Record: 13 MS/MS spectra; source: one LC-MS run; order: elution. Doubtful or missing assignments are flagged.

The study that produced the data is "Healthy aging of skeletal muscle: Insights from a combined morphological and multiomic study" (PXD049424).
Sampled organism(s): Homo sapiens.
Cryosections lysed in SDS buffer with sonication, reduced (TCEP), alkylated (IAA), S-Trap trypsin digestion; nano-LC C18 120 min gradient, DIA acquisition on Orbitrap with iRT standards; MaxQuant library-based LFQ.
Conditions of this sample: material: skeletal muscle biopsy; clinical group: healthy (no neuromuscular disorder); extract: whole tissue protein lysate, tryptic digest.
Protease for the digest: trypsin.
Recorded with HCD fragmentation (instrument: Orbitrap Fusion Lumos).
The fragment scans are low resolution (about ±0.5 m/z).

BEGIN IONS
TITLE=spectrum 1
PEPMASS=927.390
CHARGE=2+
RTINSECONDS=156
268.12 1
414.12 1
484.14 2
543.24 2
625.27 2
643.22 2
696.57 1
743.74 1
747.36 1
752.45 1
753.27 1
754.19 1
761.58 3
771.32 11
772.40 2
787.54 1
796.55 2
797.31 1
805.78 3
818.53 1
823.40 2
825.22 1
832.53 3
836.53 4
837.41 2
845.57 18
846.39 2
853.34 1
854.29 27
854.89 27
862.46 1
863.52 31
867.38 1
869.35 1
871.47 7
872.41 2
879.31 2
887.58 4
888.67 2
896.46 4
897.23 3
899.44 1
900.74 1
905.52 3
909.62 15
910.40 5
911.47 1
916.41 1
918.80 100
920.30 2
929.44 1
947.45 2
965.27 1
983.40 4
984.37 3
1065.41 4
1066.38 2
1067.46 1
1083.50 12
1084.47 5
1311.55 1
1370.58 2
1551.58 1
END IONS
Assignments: none made
Sequence: unknown

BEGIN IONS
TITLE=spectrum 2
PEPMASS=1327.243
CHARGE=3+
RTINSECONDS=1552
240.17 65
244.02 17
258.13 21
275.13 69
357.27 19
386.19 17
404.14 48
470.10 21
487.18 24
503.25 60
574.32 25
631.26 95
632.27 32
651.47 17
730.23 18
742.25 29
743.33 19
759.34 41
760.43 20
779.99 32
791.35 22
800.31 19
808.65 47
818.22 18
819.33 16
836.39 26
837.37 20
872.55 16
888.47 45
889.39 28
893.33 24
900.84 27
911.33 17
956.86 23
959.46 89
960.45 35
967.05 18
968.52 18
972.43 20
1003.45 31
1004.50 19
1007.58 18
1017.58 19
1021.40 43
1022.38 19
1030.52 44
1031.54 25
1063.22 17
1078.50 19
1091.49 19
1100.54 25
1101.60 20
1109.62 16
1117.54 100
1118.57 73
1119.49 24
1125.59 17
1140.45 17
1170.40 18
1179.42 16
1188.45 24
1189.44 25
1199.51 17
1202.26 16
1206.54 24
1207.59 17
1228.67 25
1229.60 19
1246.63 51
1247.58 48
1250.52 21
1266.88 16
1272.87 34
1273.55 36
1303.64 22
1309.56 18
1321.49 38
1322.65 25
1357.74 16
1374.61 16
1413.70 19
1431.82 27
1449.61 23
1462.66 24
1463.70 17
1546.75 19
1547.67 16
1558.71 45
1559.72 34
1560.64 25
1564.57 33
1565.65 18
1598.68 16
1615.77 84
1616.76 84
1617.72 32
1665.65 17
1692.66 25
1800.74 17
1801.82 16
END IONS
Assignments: 275.13 -> y2 | 404.14 -> y3 | 503.25 -> y4 | 574.32 -> y5 | 631.26 -> y6 | 759.34 -> y7 | 888.47 -> y8 | 959.46 -> y9 | 1030.52 -> y10 | 1117.54 -> y11 | 1246.63 -> y12 | 1374.61 -> y13 | 1558.71 -> y15 | 779.99 -> y15 2+ | 1615.77 -> y16 | 872.55 -> y17 2+ | 1800.74 -> y18 | 900.84 -> y18 2+ | 836.39 -> b7 | 893.33 -> b8 | 1021.40 -> b9 | 1078.50 -> b10 | 1206.54 -> b11 | 1321.49 -> b12 | 1449.61 -> b13 | 1564.57 -> b14 | 1692.66 -> b15 | 968.52 -> b17 2+ | 1431.82 -> b26 2+ | 258.13 -> y2-NH3 | 386.19 -> y3-H2O | 1598.68 -> y16-NH3 | 1003.45 -> b9-H2O | 1188.45 -> b11-H2O | 1189.44 -> b11-NH3 | 1109.62 -> b20-H2O 2+ | 1665.65 -> b31-H2O 2+ | 1250.52 -> b23-H2O 2+ or y35 3+ | 632.27 -> y6 isotope | 760.43 -> y7 isotope | 889.39 -> y8 isotope | 960.45 -> y9 isotope | 1004.50 -> b9-H2O isotope | 1031.54 -> y10 isotope | 1207.59 -> b11 isotope | 1247.58 -> y12 isotope | 1322.65 -> b12 isotope | 1559.72 -> y15 isotope | 1565.65 -> b14 isotope | 1616.76 -> y16 isotope | 1801.82 -> y18 isotope
Sequence: ETPWHGQGQGQDQDQDQDQGQGPSQESAAEQGAVEKQ selected as M+1, probability 0.98
Mods: none | Calculated mass: 3977.6921 Da | Intensity explained: 62% | Residues the ladder does not order: E1-Q7, D16-Q17, D18-Q19, P23-S24, K36-Q37

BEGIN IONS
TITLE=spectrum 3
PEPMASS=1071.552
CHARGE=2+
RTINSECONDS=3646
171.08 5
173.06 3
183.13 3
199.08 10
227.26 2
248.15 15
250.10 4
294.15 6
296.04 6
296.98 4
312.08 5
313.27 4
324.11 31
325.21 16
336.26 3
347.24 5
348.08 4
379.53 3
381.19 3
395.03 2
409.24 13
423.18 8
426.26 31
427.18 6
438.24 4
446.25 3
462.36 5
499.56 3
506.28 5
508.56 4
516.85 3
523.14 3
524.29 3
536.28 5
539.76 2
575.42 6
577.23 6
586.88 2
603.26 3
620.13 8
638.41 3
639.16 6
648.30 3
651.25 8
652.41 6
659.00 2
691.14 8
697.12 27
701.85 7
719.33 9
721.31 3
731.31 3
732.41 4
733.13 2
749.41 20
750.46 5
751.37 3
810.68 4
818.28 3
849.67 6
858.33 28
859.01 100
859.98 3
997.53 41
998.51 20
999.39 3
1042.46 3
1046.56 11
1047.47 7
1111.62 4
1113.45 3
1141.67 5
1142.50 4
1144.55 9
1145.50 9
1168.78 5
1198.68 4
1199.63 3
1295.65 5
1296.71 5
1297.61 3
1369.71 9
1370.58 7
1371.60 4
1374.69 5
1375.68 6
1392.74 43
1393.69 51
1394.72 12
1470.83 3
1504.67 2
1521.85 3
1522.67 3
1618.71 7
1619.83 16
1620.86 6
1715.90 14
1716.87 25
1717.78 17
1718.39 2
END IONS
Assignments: 248.15 -> y2 | 347.24 -> y3 | 462.36 -> y4 | 575.42 -> y5 | 997.53 -> y9 | 1296.71 -> y12 | 1393.69 -> y13 | 1619.83 -> y15 | 1716.87 -> y16 | 859.01 -> y16 2+ | 199.08 -> b2 | 312.08 -> b3 | 426.26 -> b4 | 523.14 -> b5 | 620.13 -> b6 | 749.41 -> b7 | 1375.68 -> y13-H2O | 1504.67 -> y14-H2O | 294.15 -> b3-H2O | 409.24 -> b4-NH3 | 506.28 -> b5-NH3 | 603.26 -> b6-NH3 | 731.31 -> b7-H2O | 732.41 -> b7-NH3 | 171.08 -> a2 | 721.31 -> a7 | 427.18 -> b4 isotope | 750.46 -> b7 isotope | 998.51 -> y9 isotope | 1297.61 -> y12 isotope | 1394.72 -> y13 isotope | 1620.86 -> y15 isotope | 1717.78 -> y16 isotope
Sequence: TPLNPPEPPSN[+0.9840]PPEVLDVTK, probability 0.40; alternatively TPLN[+0.9840]PPEPPSNPPEVLDVTK, probability 0.15; alternatively another sequence or form, probability 0.45

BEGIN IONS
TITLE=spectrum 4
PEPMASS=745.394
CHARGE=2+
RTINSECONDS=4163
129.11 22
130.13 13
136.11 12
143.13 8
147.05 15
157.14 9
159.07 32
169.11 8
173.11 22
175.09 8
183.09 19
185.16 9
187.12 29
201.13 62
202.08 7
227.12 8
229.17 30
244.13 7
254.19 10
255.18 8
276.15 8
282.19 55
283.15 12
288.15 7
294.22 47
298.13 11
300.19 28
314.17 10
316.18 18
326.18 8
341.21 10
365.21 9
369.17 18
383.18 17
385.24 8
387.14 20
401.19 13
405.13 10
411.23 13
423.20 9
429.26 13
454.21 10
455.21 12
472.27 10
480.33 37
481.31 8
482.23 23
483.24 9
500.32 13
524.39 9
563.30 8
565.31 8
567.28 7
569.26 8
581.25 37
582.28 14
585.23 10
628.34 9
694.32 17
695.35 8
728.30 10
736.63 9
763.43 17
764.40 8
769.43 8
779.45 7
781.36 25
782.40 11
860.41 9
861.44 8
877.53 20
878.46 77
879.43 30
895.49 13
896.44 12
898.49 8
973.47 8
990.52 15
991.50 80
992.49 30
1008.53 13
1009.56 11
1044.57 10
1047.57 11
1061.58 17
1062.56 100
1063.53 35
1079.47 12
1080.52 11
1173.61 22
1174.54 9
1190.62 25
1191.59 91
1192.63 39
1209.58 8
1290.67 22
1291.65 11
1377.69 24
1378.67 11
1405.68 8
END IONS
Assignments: 147.05 -> y1 | 294.22 -> y2 | 423.20 -> y3 | 480.33 -> y4 | 581.25 -> y5 | 694.32 -> y6 | 763.43 -> y7 | 877.53 -> y8 | 990.52 -> y9 | 1061.58 -> y10 | 1190.62 -> y11 | 201.13 -> b2 | 300.19 -> b3 | 429.26 -> b4 | 500.32 -> b5 | 129.11 -> y1-H2O | 276.15 -> y2-H2O | 563.30 -> y5-H2O | 860.41 -> y8-NH3 | 973.47 -> y9-NH3 | 1044.57 -> y10-NH3 | 1173.61 -> y11-NH3 | 183.09 -> b2-H2O | 282.19 -> b3-H2O | 411.23 -> b4-H2O | 482.23 -> b5-H2O | 779.45 -> b8-NH3 | 173.11 -> a2 | 401.19 -> a4 | 472.27 -> a5 | 736.63 -> parent-H2O 2+ | 481.31 -> y4 isotope | 483.24 -> b5-H2O isotope | 582.28 -> y5 isotope | 695.35 -> y6 isotope | 764.40 -> y7 isotope | 1174.54 -> y11-NH3 isotope
Sequence: LSVEALNS[-18.0106]LTGEFK, probability 0.45; alternatively LSVE[-18.0106]ALNSLTGEFK, probability 0.05; alternatively another sequence or form, probability 0.50

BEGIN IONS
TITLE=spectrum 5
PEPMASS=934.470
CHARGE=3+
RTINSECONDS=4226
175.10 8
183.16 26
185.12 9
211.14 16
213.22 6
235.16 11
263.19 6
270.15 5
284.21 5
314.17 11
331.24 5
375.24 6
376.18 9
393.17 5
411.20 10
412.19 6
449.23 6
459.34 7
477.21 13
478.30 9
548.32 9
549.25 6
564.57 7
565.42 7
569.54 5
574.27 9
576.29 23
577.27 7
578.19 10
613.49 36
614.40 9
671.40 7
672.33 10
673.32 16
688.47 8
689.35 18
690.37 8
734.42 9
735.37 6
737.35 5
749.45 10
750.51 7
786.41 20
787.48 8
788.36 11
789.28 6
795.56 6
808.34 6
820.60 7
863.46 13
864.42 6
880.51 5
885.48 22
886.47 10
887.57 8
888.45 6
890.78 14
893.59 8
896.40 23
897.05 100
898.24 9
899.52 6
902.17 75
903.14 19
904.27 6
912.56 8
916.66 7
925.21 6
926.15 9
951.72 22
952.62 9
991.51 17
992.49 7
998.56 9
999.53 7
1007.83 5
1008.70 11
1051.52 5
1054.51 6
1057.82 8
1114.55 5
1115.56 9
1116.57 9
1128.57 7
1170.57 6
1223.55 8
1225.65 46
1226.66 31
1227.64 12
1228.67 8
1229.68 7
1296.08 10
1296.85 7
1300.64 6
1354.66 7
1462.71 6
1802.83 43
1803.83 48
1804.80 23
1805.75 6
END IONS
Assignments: 175.10 -> y1 | 548.32 -> y4 | 734.42 -> y6 | 863.46 -> y7 | 991.51 -> y8 | 1128.57 -> y9 | 1225.65 -> y10 | 613.49 -> y10 2+ | 1354.66 -> y11 | 1802.83 -> y15 | 902.17 -> y15 2+ | 951.72 -> y16 2+ | 672.33 -> y17 3+ | 1057.82 -> y18 2+ | 1296.08 -> y22 2+ | 211.14 -> b2 | 786.41 -> b7 | 899.52 -> b8 | 998.56 -> b9 | 788.36 -> b14 2+ | 270.15 -> y2-H2O | 183.16 -> a2 | 896.40 -> b16-H2O 2+ or y23 3+ | 787.48 -> b7 isotope | 864.42 -> y7 isotope | 992.49 -> y8 isotope | 999.53 -> b9 isotope | 1226.66 -> y10 isotope | 1803.83 -> y15 isotope
Sequence: LPPSEYVIVPSTYEPHQEGEFILR selected as M+1, probability 0.50; alternatively another sequence or form, probability 0.50

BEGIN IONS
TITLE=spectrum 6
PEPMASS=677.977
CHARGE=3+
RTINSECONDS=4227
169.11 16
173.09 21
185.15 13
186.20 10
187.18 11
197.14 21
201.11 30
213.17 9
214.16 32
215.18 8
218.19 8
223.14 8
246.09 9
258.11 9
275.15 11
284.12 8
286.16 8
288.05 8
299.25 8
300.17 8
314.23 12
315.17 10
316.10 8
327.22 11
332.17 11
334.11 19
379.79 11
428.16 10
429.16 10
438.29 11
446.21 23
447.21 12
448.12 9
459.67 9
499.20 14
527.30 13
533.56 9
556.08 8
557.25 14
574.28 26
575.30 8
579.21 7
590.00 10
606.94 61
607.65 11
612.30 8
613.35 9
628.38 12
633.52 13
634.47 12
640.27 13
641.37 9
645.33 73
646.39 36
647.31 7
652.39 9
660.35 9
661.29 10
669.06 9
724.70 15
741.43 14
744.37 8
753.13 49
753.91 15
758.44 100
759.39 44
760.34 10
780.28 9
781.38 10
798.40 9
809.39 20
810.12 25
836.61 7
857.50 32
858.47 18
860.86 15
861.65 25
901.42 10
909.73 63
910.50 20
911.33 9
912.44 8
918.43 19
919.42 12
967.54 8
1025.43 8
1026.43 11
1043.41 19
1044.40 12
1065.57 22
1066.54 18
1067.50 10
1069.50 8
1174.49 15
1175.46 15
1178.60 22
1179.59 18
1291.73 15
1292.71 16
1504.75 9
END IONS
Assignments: 218.19 -> y2 | 332.17 -> y3 | 446.21 -> y4 | 574.28 -> y5 | 288.05 -> y5 2+ | 645.33 -> y6 | 758.44 -> y7 | 379.79 -> y7 2+ | 857.50 -> y8 | 661.29 -> y12 2+ | 798.40 -> b7 | 201.11 -> y2-NH3 | 314.23 -> y3-H2O | 557.25 -> y5-NH3 | 741.43 -> y7-NH3 | 334.11 -> b3-H2O | 780.28 -> b7-H2O | 1026.43 -> b9-H2O | 223.14 -> a2 | 901.42 -> a8 | 575.30 -> y5 isotope | 646.39 -> y6 isotope | 759.39 -> y7 isotope | 858.47 -> y8 isotope
Sequence: YSTLMDSMN[+0.9840]MVLAQNNAK, probability 0.55; alternatively YSTLMDSMNMVLAQ[+0.9840]NNAK, probability 0.25; alternatively another sequence or form, probability 0.20

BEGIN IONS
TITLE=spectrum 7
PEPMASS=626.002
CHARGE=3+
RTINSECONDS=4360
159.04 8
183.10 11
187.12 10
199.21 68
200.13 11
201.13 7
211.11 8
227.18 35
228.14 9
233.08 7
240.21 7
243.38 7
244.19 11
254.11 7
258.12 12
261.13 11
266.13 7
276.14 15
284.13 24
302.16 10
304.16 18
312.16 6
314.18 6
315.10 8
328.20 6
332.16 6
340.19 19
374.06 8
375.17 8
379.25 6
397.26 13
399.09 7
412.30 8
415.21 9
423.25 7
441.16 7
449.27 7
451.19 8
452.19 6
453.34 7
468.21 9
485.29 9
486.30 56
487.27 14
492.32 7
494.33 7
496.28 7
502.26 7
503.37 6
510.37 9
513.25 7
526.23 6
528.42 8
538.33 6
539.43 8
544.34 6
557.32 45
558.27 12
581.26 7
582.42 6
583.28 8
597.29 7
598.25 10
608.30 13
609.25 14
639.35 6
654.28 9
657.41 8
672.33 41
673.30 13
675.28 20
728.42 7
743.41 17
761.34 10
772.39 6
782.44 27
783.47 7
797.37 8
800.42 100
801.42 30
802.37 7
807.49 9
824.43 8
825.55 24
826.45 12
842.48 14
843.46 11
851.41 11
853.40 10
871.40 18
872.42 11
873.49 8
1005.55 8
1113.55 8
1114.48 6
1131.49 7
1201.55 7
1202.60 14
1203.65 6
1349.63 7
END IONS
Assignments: none made
Sequence: unknown

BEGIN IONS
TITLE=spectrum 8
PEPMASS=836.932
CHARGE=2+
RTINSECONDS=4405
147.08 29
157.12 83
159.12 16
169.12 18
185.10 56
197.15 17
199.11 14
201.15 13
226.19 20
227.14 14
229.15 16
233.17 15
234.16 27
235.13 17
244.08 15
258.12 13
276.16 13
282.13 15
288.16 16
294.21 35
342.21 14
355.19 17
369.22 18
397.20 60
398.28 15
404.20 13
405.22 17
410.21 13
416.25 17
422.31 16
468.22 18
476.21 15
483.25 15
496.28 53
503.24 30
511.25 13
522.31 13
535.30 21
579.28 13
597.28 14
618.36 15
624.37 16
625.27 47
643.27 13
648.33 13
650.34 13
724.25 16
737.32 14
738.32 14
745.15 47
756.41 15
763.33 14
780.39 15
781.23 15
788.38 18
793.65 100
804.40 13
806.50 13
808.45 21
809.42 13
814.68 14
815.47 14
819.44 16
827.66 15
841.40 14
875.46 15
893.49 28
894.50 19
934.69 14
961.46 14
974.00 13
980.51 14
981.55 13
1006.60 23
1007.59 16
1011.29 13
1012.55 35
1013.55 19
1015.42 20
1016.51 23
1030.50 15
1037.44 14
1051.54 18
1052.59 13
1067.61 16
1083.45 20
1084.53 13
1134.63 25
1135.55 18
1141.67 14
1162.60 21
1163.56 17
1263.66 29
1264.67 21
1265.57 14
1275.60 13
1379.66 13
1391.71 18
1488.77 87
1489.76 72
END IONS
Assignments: 147.08 -> y1 | 294.21 -> y2 | 422.31 -> y3 | 535.30 -> y4 | 648.33 -> y5 | 893.49 -> y7 | 1006.60 -> y8 | 1134.63 -> y9 | 1263.66 -> y10 | 1391.71 -> y11 | 1488.77 -> y12 | 745.15 -> y12 2+ | 793.65 -> y13 2+ | 185.10 -> b2 | 282.13 -> b3 | 410.21 -> b4 | 780.39 -> b7 | 1379.66 -> b12 | 276.16 -> y2-H2O | 404.20 -> y3-H2O | 405.22 -> y3-NH3 | 522.31 -> b5-NH3 | 650.34 -> b6-NH3 | 763.33 -> b7-NH3 | 157.12 -> a2 | 511.25 -> a5 | 1007.59 -> y8 isotope | 1135.55 -> y9 isotope | 1264.67 -> y10 isotope | 1489.76 -> y12 isotope
Sequence: SPPQEQINMLLQFK, probability 0.90
Mods: none | Calculated mass: 1671.8654 Da | Intensity explained: 42% | Residues the ladder does not order: N8-M9

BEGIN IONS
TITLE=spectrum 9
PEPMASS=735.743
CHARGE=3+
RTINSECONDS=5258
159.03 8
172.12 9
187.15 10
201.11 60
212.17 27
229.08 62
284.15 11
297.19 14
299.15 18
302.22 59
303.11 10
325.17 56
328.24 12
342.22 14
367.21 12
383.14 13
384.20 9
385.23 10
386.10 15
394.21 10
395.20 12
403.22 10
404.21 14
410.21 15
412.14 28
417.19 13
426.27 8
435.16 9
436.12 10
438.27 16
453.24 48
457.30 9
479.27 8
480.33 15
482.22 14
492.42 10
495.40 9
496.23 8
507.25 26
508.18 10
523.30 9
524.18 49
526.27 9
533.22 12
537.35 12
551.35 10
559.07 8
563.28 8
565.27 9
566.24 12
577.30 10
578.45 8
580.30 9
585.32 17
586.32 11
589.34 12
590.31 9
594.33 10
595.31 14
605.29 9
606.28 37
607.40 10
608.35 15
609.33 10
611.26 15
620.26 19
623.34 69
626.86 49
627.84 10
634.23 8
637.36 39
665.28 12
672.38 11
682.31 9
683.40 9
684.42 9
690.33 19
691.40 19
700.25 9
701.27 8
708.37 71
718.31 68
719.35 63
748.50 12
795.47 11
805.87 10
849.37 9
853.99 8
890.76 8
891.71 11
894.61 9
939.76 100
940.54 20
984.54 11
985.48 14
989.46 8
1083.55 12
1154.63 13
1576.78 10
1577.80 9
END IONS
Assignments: none made
Sequence: no confident match

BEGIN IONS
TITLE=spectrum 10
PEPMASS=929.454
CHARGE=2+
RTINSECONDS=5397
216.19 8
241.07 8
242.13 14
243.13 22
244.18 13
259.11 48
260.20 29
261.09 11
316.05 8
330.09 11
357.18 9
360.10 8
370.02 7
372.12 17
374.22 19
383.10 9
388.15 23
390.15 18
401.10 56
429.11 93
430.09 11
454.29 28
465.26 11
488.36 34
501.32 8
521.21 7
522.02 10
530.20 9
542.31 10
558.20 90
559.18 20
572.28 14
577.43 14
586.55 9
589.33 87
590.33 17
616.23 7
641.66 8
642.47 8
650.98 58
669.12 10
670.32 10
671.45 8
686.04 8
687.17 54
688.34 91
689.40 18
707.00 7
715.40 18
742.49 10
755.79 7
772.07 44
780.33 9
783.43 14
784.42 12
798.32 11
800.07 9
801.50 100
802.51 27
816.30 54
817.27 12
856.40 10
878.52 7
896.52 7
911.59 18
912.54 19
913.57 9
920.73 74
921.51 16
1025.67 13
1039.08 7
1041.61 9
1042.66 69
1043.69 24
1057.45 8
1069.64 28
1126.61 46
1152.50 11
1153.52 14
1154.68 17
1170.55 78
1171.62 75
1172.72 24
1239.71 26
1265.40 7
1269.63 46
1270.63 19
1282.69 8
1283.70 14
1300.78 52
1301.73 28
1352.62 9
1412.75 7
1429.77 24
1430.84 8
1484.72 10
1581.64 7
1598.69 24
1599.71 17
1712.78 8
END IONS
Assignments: 260.20 -> y2 | 374.22 -> y3 | 488.36 -> y4 | 589.33 -> y5 | 688.34 -> y6 | 802.51 -> y7 | 1043.69 -> y9 | 1172.72 -> y10 | 1283.70 -> y11 | 1412.75 -> y12 | 707.00 -> y12 2+ | 1170.55 -> b10 | 1269.63 -> b11 | 686.04 -> b12 2+ | 1484.72 -> b13 | 1598.69 -> b14 | 800.07 -> b14 2+ | 856.40 -> b15 2+ | 242.13 -> y2-H2O | 912.54 -> y8-H2O | 1025.67 -> y9-H2O | 1154.68 -> y10-H2O | 1152.50 -> b10-H2O | 1153.52 -> b10-NH3 | 1352.62 -> b12-H2O | 1581.64 -> b14-NH3 | 920.73 -> parent-H2O 2+ | 590.33 -> y5 isotope | 689.40 -> y6 isotope | 1270.63 -> b11 isotope | 1599.71 -> b14 isotope
Sequence: C[+57.0215]GDLEE[-18.0106]ELKNVTNNLK, probability 0.45; alternatively C[+57.0215]GDLE[-18.0106]EELKNVTNNLK, probability 0.20; alternatively C[+57.0215]GD[-18.0106]LEEELKNVTNNLK, probability 0.10; alternatively C[+57.0215]GDLEEE[-18.0106]LKNVTNNLK, probability 0.10

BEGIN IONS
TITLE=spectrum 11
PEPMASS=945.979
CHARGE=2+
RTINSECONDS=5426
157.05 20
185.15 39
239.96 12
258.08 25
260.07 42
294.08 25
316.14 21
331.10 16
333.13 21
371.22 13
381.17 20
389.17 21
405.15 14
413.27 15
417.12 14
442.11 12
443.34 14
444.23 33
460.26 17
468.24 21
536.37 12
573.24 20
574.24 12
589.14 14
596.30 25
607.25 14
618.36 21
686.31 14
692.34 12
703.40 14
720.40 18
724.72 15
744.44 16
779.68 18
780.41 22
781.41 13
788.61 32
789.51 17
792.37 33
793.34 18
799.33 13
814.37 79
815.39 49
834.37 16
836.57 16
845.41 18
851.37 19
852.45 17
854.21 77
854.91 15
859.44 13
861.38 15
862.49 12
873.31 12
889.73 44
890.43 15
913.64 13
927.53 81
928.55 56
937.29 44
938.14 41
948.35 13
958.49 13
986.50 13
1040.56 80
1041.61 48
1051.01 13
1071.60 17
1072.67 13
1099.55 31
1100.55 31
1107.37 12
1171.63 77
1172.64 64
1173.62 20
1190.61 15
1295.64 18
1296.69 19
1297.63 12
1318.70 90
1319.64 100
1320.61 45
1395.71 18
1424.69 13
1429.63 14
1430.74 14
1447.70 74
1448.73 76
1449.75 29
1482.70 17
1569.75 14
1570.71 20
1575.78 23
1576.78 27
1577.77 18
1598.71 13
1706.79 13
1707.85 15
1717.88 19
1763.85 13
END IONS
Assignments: 618.36 -> y6 | 814.37 -> y8 | 927.53 -> y9 | 1040.56 -> y10 | 1171.63 -> y11 | 1318.70 -> y12 | 1447.70 -> y13 | 1575.78 -> y14 | 788.61 -> y14 2+ | 1706.79 -> y15 | 854.21 -> y15 2+ | 889.73 -> y16 2+ | 185.15 -> b2 | 316.14 -> b3 | 444.23 -> b4 | 573.24 -> b5 | 720.40 -> b6 | 851.37 -> b7 | 1569.75 -> b15 | 1430.74 -> y13-NH3 | 703.40 -> b6-NH3 | 834.37 -> b7-NH3 | 692.34 -> a6 | 157.05 -> a2 or y1-H2O | 937.29 -> parent-H2O 2+ | 815.39 -> y8 isotope | 928.55 -> y9 isotope | 1041.61 -> y10 isotope | 1172.64 -> y11 isotope | 1448.73 -> y13 isotope | 1576.78 -> y14 isotope | 1707.85 -> y15 isotope
Sequence: LAMQEFMILPVGAAN[-17.0265]FR, probability 0.65; alternatively another sequence or form, probability 0.35

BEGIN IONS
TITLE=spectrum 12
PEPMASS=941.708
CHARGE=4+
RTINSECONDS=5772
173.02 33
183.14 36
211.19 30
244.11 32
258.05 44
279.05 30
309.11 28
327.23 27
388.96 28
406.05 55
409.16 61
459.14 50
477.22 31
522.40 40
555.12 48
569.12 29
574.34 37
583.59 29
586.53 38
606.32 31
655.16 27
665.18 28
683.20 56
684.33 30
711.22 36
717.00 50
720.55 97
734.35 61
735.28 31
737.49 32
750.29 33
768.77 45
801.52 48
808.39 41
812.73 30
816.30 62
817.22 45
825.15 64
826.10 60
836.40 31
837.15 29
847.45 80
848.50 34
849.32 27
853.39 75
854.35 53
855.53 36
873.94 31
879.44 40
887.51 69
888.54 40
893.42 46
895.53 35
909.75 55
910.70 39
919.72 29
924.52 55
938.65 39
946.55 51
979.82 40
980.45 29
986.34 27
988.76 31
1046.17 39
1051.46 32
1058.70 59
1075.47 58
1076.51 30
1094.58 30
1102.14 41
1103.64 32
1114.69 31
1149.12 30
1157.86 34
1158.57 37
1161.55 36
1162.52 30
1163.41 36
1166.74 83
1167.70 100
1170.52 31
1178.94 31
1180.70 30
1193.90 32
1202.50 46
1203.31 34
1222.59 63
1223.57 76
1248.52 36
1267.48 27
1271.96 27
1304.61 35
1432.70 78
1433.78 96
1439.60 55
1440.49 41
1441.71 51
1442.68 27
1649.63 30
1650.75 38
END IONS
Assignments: 477.22 -> y4 | 606.32 -> y5 | 734.35 -> y6 | 847.45 -> y7 | 946.55 -> y8 | 1075.47 -> y9 | 1222.59 -> y10 | 1432.70 -> y12 | 1114.69 -> y20 2+ | 1163.41 -> y21 2+ | 853.39 -> b7 | 1051.46 -> b9 | 583.59 -> b10 2+ | 1439.60 -> b13 | 720.55 -> b13 2+ | 1649.63 -> b15 | 873.94 -> b16 2+ | 909.75 -> b17 2+ | 988.76 -> b19 2+ | 1166.74 -> b22 2+ | 1271.96 -> b24 2+ | 173.02 -> a2 | 735.28 -> y6 isotope | 848.50 -> y7 isotope | 854.35 -> b7 isotope | 1076.51 -> y9 isotope | 1440.49 -> b13 isotope
Sequence: CPVSRM[+15.9949]YPTDDSAPLPAGTLDQPLFEVIQEAMQK, probability 0.50; alternatively CP[+15.9949]VSRMYPTDDSAPLPAGTLDQPLFEVIQEAMQK, probability 0.40; alternatively CPVSRMYP[+15.9949]TDDSAPLPAGTLDQPLFEVIQEAMQK, probability 0.05

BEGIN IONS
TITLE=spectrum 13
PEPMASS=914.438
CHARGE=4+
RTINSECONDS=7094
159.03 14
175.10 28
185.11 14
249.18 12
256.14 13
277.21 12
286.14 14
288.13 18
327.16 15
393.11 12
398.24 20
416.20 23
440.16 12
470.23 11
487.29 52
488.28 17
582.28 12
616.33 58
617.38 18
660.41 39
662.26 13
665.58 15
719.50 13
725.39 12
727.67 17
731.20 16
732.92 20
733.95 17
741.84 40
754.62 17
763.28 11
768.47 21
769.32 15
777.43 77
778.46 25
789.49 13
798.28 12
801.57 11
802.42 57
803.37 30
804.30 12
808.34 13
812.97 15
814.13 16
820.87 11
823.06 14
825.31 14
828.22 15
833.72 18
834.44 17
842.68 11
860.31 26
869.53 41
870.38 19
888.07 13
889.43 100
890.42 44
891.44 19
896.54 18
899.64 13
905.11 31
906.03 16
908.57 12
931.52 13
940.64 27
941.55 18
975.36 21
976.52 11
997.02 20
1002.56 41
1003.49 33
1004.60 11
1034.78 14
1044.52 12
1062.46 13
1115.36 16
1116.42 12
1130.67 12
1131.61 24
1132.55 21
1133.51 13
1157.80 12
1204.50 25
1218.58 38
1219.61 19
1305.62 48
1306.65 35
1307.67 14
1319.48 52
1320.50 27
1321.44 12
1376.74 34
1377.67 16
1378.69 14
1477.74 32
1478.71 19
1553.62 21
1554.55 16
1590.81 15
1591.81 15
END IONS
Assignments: 288.13 -> y2 | 416.20 -> y3 | 487.29 -> y4 | 616.33 -> y5 | 802.42 -> y6 | 889.43 -> y7 | 1002.56 -> y8 | 1131.61 -> y9 | 1218.58 -> y10 | 1305.62 -> y11 | 1376.74 -> y12 | 1477.74 -> y13 | 1590.81 -> y14 | 888.07 -> y16 2+ | 828.22 -> b7 | 975.36 -> b8 | 1062.46 -> b9 | 1204.50 -> b11 | 1319.48 -> b12 | 660.41 -> b12 2+ | 741.84 -> b13 2+ | 1553.62 -> b14 | 777.43 -> b14 2+ | 869.53 -> b16 2+ | 905.11 -> b17 2+ | 940.64 -> b18 2+ | 997.02 -> b19 2+ | 398.24 -> y3-H2O | 470.23 -> y4-NH3 | 931.52 -> b18-H2O 2+ | 1130.67 -> b22-H2O 2+ | 175.10 -> y1 or b2 | 159.03 -> imm(W) | 617.38 -> y5 isotope | 803.37 -> y6 isotope | 890.42 -> y7 isotope | 976.52 -> b8 isotope | 1003.49 -> y8 isotope | 1132.55 -> y9 isotope | 1219.61 -> y10 isotope | 1306.65 -> y11 isotope | 1320.50 -> b12 isotope | 1377.67 -> y12 isotope | 1478.71 -> y13 isotope | 1554.55 -> b14 isotope | 1591.81 -> y14 isotope
Sequence: SSEEEHEFSAADYALAAALALTASSELSWEAQLR selected as M+1, probability 0.99
Mods: none | Calculated mass: 3652.7169 Da | Intensity explained: 63% | Residues the ladder does not order: S1-E7, L15-A16, L33-R34